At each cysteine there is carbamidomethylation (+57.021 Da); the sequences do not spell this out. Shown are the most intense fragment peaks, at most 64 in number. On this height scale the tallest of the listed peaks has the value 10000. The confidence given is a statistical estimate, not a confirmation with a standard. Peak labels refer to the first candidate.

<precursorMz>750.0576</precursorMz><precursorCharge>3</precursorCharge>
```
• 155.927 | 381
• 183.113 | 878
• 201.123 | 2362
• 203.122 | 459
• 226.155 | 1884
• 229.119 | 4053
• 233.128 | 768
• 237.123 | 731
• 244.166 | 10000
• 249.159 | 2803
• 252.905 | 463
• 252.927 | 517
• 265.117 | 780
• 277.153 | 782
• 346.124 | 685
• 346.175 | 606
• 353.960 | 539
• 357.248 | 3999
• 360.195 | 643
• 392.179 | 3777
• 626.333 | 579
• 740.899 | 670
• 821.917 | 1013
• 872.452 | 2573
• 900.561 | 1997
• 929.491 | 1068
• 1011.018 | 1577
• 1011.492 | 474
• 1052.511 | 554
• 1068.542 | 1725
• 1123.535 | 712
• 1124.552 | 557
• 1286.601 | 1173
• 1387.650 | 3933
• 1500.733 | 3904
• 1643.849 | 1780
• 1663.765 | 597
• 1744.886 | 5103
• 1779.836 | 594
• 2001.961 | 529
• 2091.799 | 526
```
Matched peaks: 244.166 -> y2 +PK, 357.248 -> y3 +I, 626.333 -> y10^2, 821.917 -> y13^2 +YLD, 872.452 -> y14^2 +T, 229.119 -> b2 +ID, 392.179 -> b3 +Y, 226.155 -> y2-H2O, 201.123 -> a2, 237.123 -> internal TY-CO, 249.159 -> internal YL-CO, 265.117 -> internal TY, 277.153 -> internal YL
Proposed sequence: IDYLTYLDTFDRLFDIPK
Chance of being right: 90%
Modifications: none
Theoretical neutral mass: 2247.1463 Da
Error: +2.1 ppm

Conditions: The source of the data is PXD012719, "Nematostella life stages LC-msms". The sample comes from Nematostella vectensis. The enzyme used for digestion was trypsin. The instrument used was Q Exactive. Fragment peaks have been charge-reduced to 1+ wherever their charge could be determined.